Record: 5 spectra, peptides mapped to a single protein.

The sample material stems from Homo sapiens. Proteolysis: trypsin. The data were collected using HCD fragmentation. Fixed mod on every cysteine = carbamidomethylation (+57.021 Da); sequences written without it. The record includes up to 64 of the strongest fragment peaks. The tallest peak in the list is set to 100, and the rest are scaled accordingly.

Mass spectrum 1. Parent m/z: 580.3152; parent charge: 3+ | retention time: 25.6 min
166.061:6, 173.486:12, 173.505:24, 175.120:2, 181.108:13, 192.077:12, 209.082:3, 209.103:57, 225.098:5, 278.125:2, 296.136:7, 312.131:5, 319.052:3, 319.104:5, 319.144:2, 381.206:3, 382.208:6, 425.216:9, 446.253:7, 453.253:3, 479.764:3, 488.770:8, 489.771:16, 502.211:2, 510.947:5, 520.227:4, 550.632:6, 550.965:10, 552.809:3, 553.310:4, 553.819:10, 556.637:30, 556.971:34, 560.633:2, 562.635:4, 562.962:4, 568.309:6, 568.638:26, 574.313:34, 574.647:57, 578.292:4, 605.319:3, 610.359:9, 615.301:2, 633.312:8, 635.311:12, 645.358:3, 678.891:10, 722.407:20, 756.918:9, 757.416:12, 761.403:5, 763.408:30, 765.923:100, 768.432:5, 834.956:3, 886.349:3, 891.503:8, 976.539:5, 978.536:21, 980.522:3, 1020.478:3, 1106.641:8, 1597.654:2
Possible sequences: {"AHSSHLKSKKGQSTSR": 0.99}
Peaks accounted for: [(765.923, "y14^2"), (209.103, "b2"), (574.647, "prec-17^3"), (556.971, "y15^3 M+1"), (574.313, "prec-18^3"), (556.637, "y15^3"), (763.408, "y7"), (978.536, "y9"), (722.407, "y13^2"), (489.771, "y9^2"), (181.108, "a2"), (757.416, "y14-17^2"), (635.311, "y6"), (678.891, "y12^2"), (553.819, "y10^2"), (756.918, "y14-18^2"), (425.216, "int SSHL"), (610.359, "y11^2"), (488.770, "b9^2"), (633.312, "b6"), (891.503, "y8"), (296.136, "b3"), (446.253, "y8^2"), (382.208, "y7^2"), (312.131, "int HSS"), (761.403, "b7"), (976.539, "b9"), (510.947, "y14^3"), (225.098, "int HS"), (520.227, "b5"), (578.292, "y5"), (479.764, "b9-18^2"), (605.319, "a6"), (645.358, "b12^2"), (381.206, "b7^2"), (278.125, "b3-18"), (615.301, "b6-18"), (175.120, "y1")]

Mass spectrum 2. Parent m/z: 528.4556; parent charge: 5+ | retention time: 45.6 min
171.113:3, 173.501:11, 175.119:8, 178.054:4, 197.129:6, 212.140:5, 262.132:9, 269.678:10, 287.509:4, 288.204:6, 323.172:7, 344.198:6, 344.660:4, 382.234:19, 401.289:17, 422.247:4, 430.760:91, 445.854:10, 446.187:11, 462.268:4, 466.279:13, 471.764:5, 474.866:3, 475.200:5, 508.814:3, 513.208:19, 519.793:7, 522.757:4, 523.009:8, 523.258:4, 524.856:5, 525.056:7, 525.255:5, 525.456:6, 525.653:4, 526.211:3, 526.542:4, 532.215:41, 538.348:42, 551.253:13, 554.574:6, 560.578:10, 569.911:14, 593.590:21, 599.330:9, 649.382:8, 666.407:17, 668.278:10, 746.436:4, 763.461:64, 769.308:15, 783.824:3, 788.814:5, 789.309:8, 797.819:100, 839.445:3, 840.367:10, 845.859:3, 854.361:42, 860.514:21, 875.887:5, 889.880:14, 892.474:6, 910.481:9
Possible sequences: {"RCPHHERCSDSDGLAPPQHLIR": 0.99}
Peaks accounted for: [(797.819, "b13^2"), (430.760, "y7^2"), (763.461, "y6"), (854.361, "b14^2"), (538.348, "y4"), (532.215, "b13^3"), (860.514, "y7"), (593.590, "b15^3"), (513.208, "b12^3"), (382.234, "y6^2"), (401.289, "y3"), (666.407, "y5"), (769.308, "b12^2"), (569.911, "b14^3"), (889.880, "b15^2"), (466.279, "y8^2"), (551.253, "b4"), (446.187, "int ERC"), (445.854, "b10^3"), (668.278, "b10^2"), (269.678, "y4^2"), (175.119, "y1"), (649.382, "y5-17"), (789.309, "b13-17^2"), (525.056, "prec-17^5"), (323.172, "int PPQ"), (288.204, "y2"), (525.456, "prec-17^5 M+2"), (525.255, "prec-17^5 M+1"), (524.856, "prec-18^5"), (475.200, "b11^3 M+1"), (788.814, "b13-18^2"), (746.436, "y6-17"), (523.258, "a4"), (344.660, "b5^2"), (287.509, "y7^3"), (422.247, "y7-17^2"), (525.653, "prec-17^5 M+3"), (171.113, "int GL"), (474.866, "b11^3")]

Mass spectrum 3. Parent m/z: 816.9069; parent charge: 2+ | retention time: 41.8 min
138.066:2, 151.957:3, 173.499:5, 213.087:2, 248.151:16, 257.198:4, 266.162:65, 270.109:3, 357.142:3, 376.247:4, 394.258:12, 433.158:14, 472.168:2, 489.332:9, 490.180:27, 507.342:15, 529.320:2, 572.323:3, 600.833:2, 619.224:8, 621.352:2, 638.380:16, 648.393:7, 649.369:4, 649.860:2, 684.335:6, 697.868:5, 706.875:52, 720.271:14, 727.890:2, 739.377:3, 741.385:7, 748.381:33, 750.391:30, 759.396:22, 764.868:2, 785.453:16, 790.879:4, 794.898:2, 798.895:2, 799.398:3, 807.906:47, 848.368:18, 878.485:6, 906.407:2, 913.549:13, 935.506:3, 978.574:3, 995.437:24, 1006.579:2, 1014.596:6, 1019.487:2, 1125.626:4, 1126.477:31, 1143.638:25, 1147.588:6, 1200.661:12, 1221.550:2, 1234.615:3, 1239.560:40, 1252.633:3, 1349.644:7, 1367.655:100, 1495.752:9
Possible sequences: {"HKKLMFKTEGPDSD": 0.99}
Peaks accounted for: [(1367.655, "y12"), (266.162, "b2"), (706.875, "b12^2"), (807.906, "prec-18^2"), (1239.560, "y11"), (748.381, "y13^2"), (1126.477, "y10"), (750.391, "b13^2"), (490.180, "y5"), (1143.638, "b9"), (995.437, "y9"), (848.368, "y8"), (248.151, "b2-18"), (638.380, "b5"), (785.453, "b6"), (507.342, "b4"), (720.271, "y7"), (433.158, "y4"), (913.549, "b7"), (394.258, "b3"), (1200.661, "b10"), (489.332, "b4-18"), (1495.752, "y13"), (619.224, "y6"), (1349.644, "y12-18"), (741.385, "b13-18^2"), (684.335, "y12^2"), (1014.596, "b8"), (697.868, "b12-18^2"), (1125.626, "b9-18"), (376.247, "b3-18"), (257.198, "int KK"), (270.109, "int GPD"), (357.142, "int GPDS"), (572.323, "b9^2"), (739.377, "y13-18^2"), (213.087, "int PD"), (472.168, "y5-18"), (1221.550, "y11-18"), (621.352, "b5-17"), (600.833, "b10^2")]

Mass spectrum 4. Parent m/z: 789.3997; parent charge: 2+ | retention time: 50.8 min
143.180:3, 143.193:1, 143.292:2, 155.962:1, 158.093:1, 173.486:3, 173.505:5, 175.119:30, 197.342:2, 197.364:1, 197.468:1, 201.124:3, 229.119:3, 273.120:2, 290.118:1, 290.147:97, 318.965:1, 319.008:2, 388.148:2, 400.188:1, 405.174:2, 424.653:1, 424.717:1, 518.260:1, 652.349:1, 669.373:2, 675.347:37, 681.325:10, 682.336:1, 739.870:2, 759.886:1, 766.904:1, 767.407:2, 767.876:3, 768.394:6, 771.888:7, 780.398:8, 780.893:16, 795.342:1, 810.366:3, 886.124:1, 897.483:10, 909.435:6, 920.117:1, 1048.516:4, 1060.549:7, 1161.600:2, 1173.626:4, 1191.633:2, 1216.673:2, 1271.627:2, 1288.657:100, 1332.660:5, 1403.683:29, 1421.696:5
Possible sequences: {"VEGNLRVEYLDDR": 0.99}
Peaks accounted for: [(1288.657, "b11"), (290.147, "y2"), (675.347, "y11^2"), (175.119, "y1"), (1403.683, "b12"), (780.893, "prec-17^2"), (681.325, "y5"), (897.483, "b8"), (780.398, "prec-18^2"), (1060.549, "b9"), (909.435, "y7"), (1332.660, "y11-17"), (1173.626, "b10"), (1048.516, "y8-17"), (810.366, "y6"), (201.124, "a2"), (229.119, "b2"), (669.373, "b6"), (273.120, "y2-17"), (739.870, "y12^2"), (405.174, "y3"), (388.148, "y3-17"), (1271.627, "b11-17"), (1161.600, "y9-17"), (652.349, "b6-17"), (158.093, "y1-17"), (400.188, "b4"), (518.260, "y4")]

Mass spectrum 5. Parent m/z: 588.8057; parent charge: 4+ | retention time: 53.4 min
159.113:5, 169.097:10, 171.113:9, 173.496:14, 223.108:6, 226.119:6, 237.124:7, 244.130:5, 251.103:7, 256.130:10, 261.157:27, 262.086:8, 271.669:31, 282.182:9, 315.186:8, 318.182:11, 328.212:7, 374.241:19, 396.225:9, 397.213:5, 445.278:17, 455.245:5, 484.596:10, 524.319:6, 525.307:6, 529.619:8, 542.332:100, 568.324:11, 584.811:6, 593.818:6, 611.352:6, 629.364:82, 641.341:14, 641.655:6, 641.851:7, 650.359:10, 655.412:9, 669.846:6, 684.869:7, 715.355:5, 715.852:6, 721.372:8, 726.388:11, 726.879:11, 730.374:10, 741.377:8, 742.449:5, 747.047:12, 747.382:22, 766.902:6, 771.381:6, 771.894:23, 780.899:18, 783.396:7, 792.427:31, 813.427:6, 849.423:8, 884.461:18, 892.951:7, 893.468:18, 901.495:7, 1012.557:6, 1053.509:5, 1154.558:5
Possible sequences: {"LGFLHSGTAKSVTCTYSPALNK": 0.99}
Peaks accounted for: [(542.332, "y5"), (629.364, "y6"), (271.669, "y5^2"), (792.427, "y7"), (261.157, "y2"), (771.894, "b15-18^2"), (747.382, "y21^3 M+1"), (374.241, "y3"), (884.461, "b9"), (893.468, "y8"), (780.899, "b15^2"), (445.278, "y4"), (747.047, "y21^3"), (568.324, "b5"), (318.182, "b3"), (650.359, "b13^2"), (730.374, "b14^2"), (256.130, "int SPA"), (169.097, "int PA"), (396.225, "int PALN"), (171.113, "b2"), (282.182, "int PAL"), (315.186, "y6^2"), (262.086, "int TC"), (721.372, "b14-18^2"), (641.851, "b13-17^2"), (892.951, "y17^2"), (251.103, "int YS"), (611.352, "y6-18"), (525.307, "y5-17"), (1012.557, "b10"), (813.427, "b8"), (223.108, "int YS-28"), (1053.509, "y9"), (455.245, "int GFLH"), (244.130, "y2-17"), (1154.558, "y10")]

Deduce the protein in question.
Cellular tumor antigen p53 (TP53, P04637).

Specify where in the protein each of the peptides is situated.
LGFLHSGTAKSVTCTYSPALNK (111-132), RCPHHERCSDSDGLAPPQHLIR (175-196), VEGNLRVEYLDDR (197-209), AHSSHLKSKKGQSTSR (364-379), HKKLMFKTEGPDSD (380-393).

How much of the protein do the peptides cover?
Together they cover 87 out of 393 residues (22%).